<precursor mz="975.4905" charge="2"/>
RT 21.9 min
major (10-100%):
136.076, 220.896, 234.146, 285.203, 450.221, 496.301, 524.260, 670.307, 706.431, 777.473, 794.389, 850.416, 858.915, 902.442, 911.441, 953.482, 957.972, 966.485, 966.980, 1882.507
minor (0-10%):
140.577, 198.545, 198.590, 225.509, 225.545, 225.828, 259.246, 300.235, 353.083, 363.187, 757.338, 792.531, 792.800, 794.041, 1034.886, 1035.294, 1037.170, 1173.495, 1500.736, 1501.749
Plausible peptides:
* RKPNPLANSNTSGYSESK, 99%
Mods: none; Molecular formula: C81H132N26O30; Theoretical neutral mass: 1948.9603 Da; Explained intensity: 62%; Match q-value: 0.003; From protein: E3 ubiquitin-protein ligase TRIP12 (TRIP12, Q14669); Position in protein: 798-815; Protein's organism: Homo sapiens; Order not shown by the fragments: R1-K2, P3-N4, P5-L6, N8-T11, G13-Y14
Interpreted peaks: 136.076 imm Y | 234.146 y_2 | 285.203 b_2 | 363.187 y_3 | 450.221 y_4 | 496.301 b_4 | 670.307 y_6 | 706.431 b_6 | 757.338 y_7 | 777.473 b_7 | 794.389 b_15(2+) | 850.416 b_16-NH3(2+) | 858.915 b_16(2+) | 902.442 b_17(2+) | 966.485 precursor-H2O(2+) | 966.980 precursor-NH3(2+) | 1173.495 y_11 | 1500.736 b_14 | 1501.749 b_14 iso1

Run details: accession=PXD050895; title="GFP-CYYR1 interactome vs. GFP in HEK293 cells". Sample source (organism): Homo sapiens. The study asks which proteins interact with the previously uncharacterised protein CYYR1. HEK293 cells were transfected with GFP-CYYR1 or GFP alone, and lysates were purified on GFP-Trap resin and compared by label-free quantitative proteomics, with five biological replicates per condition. Experimental condition: strain: HEK293; material: cell lysate; extract: GFP-Trap affinity pull-down. The proteins had been digested by trypsin. The fragmentation method was HCD, and the measurements were made on Q Exactive HF-X.